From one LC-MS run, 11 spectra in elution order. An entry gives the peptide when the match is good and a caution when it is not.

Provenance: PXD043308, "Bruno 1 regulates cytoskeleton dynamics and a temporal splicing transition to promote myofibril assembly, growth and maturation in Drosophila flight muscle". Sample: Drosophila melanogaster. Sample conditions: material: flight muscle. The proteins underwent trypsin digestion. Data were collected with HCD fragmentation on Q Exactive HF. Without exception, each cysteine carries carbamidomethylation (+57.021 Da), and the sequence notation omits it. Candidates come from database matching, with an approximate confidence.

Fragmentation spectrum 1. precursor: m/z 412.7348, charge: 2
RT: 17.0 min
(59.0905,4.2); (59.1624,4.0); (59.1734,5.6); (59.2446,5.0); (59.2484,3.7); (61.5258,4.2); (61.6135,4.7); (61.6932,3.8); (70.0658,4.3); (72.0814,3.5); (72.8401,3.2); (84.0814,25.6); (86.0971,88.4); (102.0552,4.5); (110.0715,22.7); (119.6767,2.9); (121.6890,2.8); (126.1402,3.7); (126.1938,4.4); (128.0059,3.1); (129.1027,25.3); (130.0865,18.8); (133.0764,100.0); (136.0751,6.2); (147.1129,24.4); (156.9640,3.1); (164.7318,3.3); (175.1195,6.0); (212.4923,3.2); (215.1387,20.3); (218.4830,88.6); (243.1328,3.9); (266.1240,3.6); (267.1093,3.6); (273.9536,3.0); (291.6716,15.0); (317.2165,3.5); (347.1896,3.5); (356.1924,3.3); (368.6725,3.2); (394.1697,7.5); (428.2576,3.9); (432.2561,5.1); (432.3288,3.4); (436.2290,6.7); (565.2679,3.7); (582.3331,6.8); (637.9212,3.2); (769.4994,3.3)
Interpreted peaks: 147.1129 -> y1, 317.2165 -> y3, 582.3331 -> y5, 291.6716 -> y5²⁺, 356.1924 -> y6²⁺, 243.1328 -> b2, 565.2679 -> b5, 129.1027 -> y1-H2O, 130.0865 -> y1-NH3, 428.2576 -> y4-NH3, 347.1896 -> y6-H2O²⁺, 215.1387 -> a2, 436.2290 -> int. HQGI, 84.0814 -> imm(K-NH3), 86.0971 -> imm(L/I), 102.0552 -> imm(E), 110.0715 -> imm(H)
Best candidate: LEHQGIK
Certainty: moderate, 65%

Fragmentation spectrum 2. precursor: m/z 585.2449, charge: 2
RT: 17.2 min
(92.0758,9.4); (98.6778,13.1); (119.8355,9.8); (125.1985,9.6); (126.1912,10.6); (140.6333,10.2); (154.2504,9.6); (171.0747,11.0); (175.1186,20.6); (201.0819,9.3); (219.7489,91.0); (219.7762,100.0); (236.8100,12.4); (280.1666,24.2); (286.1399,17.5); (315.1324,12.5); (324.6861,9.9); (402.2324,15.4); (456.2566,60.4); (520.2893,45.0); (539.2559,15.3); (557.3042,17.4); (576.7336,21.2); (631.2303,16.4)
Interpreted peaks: 175.1186 -> y1, 539.2559 -> y4, 631.2303 -> b5, 576.7336 -> parent-NH3²⁺
Best candidate: RDEDDYNSR
Certainty: weak, 50%

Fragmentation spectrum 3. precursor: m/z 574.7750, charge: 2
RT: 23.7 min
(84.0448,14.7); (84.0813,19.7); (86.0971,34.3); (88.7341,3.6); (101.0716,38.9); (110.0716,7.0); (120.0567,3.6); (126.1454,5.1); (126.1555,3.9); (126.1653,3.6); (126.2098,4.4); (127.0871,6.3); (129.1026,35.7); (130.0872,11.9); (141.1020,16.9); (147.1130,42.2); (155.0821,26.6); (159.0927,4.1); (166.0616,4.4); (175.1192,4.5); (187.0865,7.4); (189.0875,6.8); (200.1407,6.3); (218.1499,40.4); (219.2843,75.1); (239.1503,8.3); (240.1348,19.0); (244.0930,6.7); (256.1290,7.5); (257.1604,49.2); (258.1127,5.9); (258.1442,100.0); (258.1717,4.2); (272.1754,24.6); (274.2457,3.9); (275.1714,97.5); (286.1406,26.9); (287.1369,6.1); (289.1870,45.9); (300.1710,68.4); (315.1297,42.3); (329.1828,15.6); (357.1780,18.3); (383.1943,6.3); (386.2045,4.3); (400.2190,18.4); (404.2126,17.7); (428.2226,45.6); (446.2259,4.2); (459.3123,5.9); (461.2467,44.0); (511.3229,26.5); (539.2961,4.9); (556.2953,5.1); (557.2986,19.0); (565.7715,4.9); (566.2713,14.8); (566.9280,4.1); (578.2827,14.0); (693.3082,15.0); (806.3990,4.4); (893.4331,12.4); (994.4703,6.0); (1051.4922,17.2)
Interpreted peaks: nothing assigned
Best candidate: unknown

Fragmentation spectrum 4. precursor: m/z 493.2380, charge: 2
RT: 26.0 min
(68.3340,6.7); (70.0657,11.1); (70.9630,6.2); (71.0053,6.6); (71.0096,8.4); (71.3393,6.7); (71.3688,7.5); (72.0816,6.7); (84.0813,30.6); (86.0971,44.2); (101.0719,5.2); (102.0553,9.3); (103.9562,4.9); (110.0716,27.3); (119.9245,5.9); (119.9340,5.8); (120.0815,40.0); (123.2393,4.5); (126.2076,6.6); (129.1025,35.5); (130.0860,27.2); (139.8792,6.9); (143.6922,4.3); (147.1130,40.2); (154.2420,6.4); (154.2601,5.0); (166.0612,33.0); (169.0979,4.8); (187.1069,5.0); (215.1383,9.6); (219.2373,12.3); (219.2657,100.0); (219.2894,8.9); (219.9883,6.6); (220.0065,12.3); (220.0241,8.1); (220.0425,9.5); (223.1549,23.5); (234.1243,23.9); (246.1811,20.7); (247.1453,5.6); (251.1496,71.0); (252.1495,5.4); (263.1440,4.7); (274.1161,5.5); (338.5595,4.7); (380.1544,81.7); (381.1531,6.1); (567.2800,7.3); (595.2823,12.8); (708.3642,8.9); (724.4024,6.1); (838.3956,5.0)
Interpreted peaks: nothing assigned
Best candidate: no reliable match

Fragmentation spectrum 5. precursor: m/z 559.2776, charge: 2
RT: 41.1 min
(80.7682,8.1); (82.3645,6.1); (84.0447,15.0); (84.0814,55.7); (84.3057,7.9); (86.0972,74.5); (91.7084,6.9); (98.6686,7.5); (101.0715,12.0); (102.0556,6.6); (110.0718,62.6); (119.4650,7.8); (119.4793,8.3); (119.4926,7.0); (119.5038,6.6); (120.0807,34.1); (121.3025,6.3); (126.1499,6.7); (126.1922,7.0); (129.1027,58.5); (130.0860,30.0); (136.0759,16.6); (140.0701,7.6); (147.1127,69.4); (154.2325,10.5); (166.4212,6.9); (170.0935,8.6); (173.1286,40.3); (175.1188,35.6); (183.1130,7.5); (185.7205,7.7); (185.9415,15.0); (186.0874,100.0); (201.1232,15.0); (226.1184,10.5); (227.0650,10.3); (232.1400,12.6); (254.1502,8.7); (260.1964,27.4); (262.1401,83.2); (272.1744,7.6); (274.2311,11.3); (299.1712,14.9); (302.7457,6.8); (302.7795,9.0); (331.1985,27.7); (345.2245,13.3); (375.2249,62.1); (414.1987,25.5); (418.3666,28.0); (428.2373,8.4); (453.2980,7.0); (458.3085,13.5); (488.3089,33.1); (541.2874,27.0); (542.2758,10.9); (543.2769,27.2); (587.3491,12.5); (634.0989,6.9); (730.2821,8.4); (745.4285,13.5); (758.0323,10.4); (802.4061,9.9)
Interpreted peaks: 175.1188 -> y1, 232.1400 -> y2, 345.2245 -> y3, 458.3085 -> y4, 587.3491 -> y5, 428.2373 -> y8-H2O²⁺, 227.0650 -> b2-H2O, 102.0556 -> a1, 84.0447 -> imm(E-H2O), 86.0972 -> imm(L/I), 101.0715 -> imm(Q)
Best candidate: EDQGTEILGR
Certainty: strong, 95%
Mass error: -0.4 ppm | Share of listed intensity explained: 16% | Order not fixed by the main ion series: E1-T5

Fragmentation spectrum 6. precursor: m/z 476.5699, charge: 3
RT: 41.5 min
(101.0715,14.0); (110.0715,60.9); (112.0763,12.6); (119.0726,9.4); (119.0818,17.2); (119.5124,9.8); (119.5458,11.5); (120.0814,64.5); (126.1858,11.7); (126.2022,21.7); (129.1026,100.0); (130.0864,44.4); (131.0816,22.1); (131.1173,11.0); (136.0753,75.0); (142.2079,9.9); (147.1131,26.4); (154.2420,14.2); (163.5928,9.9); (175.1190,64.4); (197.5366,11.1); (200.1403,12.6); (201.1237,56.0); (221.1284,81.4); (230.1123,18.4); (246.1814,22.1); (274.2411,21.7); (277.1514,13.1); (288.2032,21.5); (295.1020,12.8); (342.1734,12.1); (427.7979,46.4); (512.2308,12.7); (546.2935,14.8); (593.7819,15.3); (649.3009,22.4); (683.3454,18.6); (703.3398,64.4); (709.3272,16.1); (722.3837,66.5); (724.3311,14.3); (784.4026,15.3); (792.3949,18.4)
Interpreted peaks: 175.1190 -> y1, 288.2032 -> y2, 546.2935 -> y4, 683.3454 -> y5, 342.1734 -> y5²⁺, 784.4026 -> y6, 593.7819 -> y9²⁺, 649.3009 -> y10-NH3²⁺, 101.0715 -> imm(Q), 110.0715 -> imm(H)
Best candidate: IQCELTHEELR
Certainty: strong, 90%
Mass error: +0.3 ppm | Share of listed intensity explained: 21% | Order not fixed by the main ion series: I1-Q2, C3-L5

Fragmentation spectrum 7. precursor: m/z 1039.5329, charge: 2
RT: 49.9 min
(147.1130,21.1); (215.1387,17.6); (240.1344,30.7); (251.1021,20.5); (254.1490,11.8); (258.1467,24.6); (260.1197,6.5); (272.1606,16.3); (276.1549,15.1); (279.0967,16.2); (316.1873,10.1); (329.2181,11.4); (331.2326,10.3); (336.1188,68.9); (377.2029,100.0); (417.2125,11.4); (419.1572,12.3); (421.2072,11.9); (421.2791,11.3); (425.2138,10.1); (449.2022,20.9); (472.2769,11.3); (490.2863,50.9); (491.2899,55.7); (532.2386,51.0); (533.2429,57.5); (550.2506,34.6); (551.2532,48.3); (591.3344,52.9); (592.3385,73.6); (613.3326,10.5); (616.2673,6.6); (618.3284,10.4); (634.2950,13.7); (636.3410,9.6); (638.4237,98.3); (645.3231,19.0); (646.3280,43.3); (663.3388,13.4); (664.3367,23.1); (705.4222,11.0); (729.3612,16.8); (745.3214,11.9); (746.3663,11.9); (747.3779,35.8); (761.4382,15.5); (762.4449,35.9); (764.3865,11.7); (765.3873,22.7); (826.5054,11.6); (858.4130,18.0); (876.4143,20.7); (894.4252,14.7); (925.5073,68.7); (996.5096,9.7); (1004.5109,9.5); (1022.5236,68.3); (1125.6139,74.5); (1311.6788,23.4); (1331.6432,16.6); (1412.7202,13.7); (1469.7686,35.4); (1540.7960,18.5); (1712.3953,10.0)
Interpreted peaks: nothing assigned
Best candidate: unassigned

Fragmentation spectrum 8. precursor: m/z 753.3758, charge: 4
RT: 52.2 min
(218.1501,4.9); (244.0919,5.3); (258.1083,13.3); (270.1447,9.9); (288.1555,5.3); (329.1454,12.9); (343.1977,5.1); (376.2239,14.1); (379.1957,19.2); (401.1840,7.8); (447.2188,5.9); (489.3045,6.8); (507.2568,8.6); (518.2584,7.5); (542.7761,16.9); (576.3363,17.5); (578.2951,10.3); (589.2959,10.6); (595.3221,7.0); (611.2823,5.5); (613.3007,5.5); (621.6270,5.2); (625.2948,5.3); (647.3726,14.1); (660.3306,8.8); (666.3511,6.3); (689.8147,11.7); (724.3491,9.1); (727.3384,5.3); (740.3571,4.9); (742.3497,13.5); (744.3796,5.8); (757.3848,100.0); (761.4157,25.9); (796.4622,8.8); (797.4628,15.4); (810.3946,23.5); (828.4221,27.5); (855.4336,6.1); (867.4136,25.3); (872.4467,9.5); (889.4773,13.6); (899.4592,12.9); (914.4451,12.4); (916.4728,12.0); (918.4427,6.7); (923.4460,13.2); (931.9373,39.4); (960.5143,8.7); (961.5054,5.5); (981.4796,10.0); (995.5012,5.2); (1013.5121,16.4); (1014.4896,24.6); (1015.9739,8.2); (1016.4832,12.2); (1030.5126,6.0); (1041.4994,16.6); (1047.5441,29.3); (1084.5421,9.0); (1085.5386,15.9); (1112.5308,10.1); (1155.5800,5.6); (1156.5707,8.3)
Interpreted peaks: nothing assigned
Best candidate: no reliable match

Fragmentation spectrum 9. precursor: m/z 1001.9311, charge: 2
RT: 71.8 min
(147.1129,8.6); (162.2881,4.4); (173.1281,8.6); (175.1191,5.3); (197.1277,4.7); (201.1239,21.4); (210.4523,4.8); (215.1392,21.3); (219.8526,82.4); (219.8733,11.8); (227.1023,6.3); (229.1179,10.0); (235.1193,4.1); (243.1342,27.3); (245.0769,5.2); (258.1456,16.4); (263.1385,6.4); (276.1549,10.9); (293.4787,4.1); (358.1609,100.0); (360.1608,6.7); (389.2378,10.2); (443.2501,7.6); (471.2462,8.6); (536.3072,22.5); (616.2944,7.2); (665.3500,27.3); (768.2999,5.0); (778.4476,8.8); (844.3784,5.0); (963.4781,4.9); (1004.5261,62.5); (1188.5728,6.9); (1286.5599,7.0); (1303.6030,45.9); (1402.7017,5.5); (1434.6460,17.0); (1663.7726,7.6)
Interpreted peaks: nothing assigned
Best candidate: no reliable match

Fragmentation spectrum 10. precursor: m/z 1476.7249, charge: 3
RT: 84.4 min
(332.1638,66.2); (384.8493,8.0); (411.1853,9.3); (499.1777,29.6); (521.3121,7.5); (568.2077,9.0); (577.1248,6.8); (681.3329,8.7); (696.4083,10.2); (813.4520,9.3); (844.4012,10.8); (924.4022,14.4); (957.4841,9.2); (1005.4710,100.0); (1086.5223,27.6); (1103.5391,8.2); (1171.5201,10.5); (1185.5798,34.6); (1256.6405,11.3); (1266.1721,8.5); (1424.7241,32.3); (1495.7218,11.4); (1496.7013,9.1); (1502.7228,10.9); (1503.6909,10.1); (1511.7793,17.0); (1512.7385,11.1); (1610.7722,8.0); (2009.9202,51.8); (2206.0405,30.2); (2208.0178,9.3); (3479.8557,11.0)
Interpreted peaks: nothing assigned
Best candidate: none found

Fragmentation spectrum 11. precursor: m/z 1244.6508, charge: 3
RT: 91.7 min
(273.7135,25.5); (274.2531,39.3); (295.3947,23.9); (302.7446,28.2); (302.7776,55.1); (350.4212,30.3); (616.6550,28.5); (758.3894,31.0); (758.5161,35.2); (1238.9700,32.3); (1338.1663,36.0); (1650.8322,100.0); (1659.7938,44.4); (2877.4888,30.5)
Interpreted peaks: nothing assigned
Best candidate: not identified